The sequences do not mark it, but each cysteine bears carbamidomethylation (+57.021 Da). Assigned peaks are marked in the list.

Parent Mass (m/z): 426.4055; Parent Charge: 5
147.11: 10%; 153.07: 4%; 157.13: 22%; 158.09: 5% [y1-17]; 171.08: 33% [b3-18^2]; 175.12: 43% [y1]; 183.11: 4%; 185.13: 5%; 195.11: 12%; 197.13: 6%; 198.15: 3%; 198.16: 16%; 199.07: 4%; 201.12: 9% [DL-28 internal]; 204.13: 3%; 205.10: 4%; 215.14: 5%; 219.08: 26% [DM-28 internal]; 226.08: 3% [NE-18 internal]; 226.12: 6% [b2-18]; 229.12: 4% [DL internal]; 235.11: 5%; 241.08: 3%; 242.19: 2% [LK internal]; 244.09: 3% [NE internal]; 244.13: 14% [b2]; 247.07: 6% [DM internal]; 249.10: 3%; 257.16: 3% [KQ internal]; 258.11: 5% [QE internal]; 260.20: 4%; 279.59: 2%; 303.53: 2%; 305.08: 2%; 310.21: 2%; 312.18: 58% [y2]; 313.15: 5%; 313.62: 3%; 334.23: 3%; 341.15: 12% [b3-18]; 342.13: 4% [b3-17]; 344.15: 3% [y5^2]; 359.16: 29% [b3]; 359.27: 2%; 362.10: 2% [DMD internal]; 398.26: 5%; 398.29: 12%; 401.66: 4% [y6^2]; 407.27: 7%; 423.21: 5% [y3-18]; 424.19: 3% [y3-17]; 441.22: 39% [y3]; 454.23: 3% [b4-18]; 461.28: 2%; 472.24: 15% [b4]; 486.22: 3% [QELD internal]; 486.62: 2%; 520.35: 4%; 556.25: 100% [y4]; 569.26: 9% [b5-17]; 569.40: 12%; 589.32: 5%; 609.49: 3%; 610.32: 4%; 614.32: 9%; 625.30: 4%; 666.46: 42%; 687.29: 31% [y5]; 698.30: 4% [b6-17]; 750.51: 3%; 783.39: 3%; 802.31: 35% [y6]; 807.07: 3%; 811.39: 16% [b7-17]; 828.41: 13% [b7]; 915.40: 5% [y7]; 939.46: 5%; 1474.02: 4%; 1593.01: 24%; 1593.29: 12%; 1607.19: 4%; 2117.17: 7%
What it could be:
1. KDDLNELKQELDMDEHR, probability 99%
Modifications: none; Calculated mass: 2126.9902 Da; Precursor error: +0.4 ppm; Explained intensity: 64%; Bonds covered: 11 of 16; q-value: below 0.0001; Precursor neutral mass: 2126.991 Da; Residues whose order the peaks leave open: K1-D2, N5-L7, K8-E10

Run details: Species: Schistosoma mansoni. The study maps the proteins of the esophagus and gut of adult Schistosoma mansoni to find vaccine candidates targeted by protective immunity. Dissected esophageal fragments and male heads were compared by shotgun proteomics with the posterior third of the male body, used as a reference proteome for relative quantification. Experimental condition: material: esophageal fragment; time: adult, 45 days after mouse infection. The protein sample was treated with trypsin for digestion.